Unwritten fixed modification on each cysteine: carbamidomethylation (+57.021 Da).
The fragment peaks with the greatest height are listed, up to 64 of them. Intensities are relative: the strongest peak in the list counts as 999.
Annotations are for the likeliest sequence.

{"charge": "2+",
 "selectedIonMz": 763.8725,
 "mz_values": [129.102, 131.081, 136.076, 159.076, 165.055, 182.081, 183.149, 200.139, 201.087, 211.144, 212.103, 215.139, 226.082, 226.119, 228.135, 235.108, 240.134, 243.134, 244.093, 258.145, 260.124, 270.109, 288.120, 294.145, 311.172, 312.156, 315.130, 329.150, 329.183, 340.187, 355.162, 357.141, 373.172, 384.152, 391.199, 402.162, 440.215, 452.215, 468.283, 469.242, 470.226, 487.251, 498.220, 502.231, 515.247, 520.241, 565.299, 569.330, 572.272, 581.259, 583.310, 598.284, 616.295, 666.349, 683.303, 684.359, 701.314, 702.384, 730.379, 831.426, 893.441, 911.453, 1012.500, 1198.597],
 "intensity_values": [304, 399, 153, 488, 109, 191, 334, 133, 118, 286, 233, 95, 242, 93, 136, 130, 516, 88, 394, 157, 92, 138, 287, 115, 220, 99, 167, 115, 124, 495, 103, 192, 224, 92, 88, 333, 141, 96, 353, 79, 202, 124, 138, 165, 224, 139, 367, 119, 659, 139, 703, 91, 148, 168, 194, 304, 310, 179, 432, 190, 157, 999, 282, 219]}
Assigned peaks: 131.081 (a2), 136.076 (imm. Y), 159.076 (b2), 182.081 (y1), 260.124 (a3), 270.109 (b3-H2O), 288.120 (b3), 311.172 (int(NLT-H2O)), 315.130 (int(AEN)), 329.150 (y2), 329.183 (int(NLT)), 340.187 (int(PIE)), 355.162 (int(EKD-H2O)), 373.172 (int(EKD)), 384.152 (b4-H2O), 391.199 (int(KDF)), 402.162 (b4), 468.283 (int(PIEK)), 487.251 (a5), 498.220 (b5-NH3), 515.247 (b5), 520.241 (int(EKDF)), 572.272 (y4), 583.310 (int(PIEKD)), 598.284 (b6-H2O), 616.295 (b6), 683.303 (y5-H2O), 701.314 (y5), 730.379 (int(PIEKDF)), 893.441 (y7-H2O), 911.453 (y7), 1012.500 (y8), 1198.597 (b11)
Suggested sequence: SAENLTPIEKDFY (confidence 0.99)
Mods: none; Molecular formula: C69H103N15O24; Mass error: +0.3 ppm; Bonds covered: 9 of 12; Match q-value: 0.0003; Organism: Caenorhabditis elegans; Neutral mass: 1525.730 Da

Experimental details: The sample was taken from Caenorhabditis elegans. Sample conditions: strain: syp-4::ha(ie29); gfp::cosa-1(meIs8); genotype: HA-tagged SYP-4, GFP-tagged COSA-1; material: meiotic nuclei from germline; time: young adult (48 hours after L1); medium: peptone-enriched nematode growth medium with E. coli OP50; treatment: bait: anti-HA antibody (SYP-4::HA); extract: anti-HA immunoprecipitation, in-gel digestion. Cleaved with chymotrypsin.